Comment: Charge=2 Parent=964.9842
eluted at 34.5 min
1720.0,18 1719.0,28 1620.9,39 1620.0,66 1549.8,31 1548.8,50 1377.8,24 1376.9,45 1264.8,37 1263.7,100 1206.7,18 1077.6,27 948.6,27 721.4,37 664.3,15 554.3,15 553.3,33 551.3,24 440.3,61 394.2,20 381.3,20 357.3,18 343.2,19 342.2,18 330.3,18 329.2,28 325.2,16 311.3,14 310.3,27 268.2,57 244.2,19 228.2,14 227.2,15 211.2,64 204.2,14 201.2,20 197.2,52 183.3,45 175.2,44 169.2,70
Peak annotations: 175.2 [y1] | 183.3 [a2] | 211.2 [b2] | 310.3 [b3] | 381.3 [b4] | 551.3 [y5] | 553.3 [b6] | 554.3 [b6 isotope] | 664.3 [y6] | 721.4 [y7] | 948.6 [y9] | 1077.6 [y10] | 1206.7 [y11] | 1263.7 [y12] | 1264.8 [y12 isotope] | 1376.9 [y13] | 1377.8 [y13 isotope] | 1548.8 [y15] | 1549.8 [y15 isotope] | 1620.0 [y16] | 1620.9 [y16 isotope] | 1719.0 [y17] | 1720.0 [y17 isotope]
Candidate: IPVAGDIGEENLGLSSSDR
Probability correct: 99%
Explained intensity: 64%; Cleavages seen: 12 of 18; Source protein: Fatty acyl-CoA reductase (LOC725187, A0A7M6UQ04); Position in protein: 82-100; Precursor neutral mass: 1927.954 Da; Specificity: one end was not made by the enzyme; Order not fixed by the main ion series: I1-P2, G5-D6, N11-L12, S15-D18

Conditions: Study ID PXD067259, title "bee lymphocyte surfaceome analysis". The origin of the sample is Apis mellifera. Experimental condition: material: hemocytes; extract: cell-surface tryptic shaving peptides. Proteolysis: trypsin. Instrument used: Orbitrap Exploris 240. Fragmentation used: HCD. MS2 resolution: low (0.5 m/z tolerance).